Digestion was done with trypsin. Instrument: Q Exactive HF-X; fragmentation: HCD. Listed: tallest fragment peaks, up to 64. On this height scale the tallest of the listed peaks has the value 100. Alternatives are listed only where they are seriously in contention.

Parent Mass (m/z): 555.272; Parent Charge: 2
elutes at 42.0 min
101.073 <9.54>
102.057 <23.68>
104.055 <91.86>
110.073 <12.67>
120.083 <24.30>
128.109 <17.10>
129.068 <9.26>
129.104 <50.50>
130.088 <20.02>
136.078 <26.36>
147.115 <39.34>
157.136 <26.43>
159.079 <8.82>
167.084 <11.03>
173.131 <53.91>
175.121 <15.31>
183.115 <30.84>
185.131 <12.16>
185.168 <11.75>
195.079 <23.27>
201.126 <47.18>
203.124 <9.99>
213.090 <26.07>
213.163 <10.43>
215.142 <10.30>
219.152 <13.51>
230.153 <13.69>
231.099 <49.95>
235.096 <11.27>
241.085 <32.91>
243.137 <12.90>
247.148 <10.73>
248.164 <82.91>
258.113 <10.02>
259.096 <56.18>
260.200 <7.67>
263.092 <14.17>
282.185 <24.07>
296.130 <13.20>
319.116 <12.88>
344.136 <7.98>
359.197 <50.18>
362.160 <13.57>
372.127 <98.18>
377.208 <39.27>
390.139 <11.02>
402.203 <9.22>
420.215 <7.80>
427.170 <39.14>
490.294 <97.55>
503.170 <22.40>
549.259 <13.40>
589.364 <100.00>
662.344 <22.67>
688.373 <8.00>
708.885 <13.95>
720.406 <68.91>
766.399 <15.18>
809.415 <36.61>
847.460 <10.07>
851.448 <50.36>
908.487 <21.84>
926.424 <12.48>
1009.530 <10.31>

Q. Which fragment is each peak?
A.
mz,ion
589.364,y5
372.127,b3-H2O
490.294,y4
104.055,imm M
248.164,y2
720.406,y6
259.096,b2
129.104,y1-H2O
851.448,y7
359.197,y3-H2O
231.099,a2
147.115,y1
377.208,y3
241.085,b2-H2O
102.057,a1
503.170,b4-H2O
130.088,y1-NH3
263.092,internal-MM
230.153,y2-H2O
362.160,internal-MMV
243.137,internal-IE
185.168,internal-VI-CO
235.096,internal-MM-CO
390.139,b3
213.163,internal-VI
215.142,internal-IE-CO

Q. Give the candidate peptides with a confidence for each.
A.
* EEMMVIETK (99%)

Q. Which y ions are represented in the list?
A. y1, y2, y3, y4, y5, y6 and y7.

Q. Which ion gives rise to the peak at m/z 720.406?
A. Identity of m/z 720.406: y6 - the last 6 residues (MVIETK), charge 1+.

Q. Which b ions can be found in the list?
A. b2 and b3.